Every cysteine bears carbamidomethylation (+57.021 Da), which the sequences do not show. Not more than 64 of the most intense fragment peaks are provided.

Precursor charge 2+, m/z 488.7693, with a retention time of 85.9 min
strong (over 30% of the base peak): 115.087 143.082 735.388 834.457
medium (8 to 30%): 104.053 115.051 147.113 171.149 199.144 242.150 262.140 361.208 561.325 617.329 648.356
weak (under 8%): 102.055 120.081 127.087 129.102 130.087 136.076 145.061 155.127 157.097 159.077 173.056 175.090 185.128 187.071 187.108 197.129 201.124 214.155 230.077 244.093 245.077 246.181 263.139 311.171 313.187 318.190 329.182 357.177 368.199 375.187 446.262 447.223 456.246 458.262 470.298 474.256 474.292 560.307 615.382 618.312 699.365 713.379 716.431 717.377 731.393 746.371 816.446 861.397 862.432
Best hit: [+43.0058]-VVSSSIVDK
Probability correct: 99%
Modified residues: carbamylation on the N-terminus
Molecular formula: C41H73N11O16
Share of listed intensity explained: 69%
Protein match: 26S proteasome regulatory subunit 10B (PSMC6, P62333)
Protein positions: 198-206
Observed mass: 975.524 Da
Residues the ladder does not order: none
Annotation: 147.113 y1 | 262.140 y2 | 361.208 y3 | 474.292 y4 | 561.325 y5 | 648.356 y6 | 735.388 y7 | 368.199 y7++ | 834.457 y8 | 143.082 b1 | 242.150 b2 | 329.182 b3 | 129.102 y1-H2O | 130.087 y1-NH3 | 717.377 y7-H2O | 816.446 y8-H2O | 311.171 b3-H2O | 115.087 a1 | 214.155 a2 | 187.108 int(VS) | 201.124 int(SI) | 375.187 int(SSSI)

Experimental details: Species of origin: Homo sapiens. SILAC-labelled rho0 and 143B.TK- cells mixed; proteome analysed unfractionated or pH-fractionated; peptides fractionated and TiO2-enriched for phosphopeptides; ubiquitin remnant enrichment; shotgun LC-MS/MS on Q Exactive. The digestion used trypsin. Fragmentation: HCD.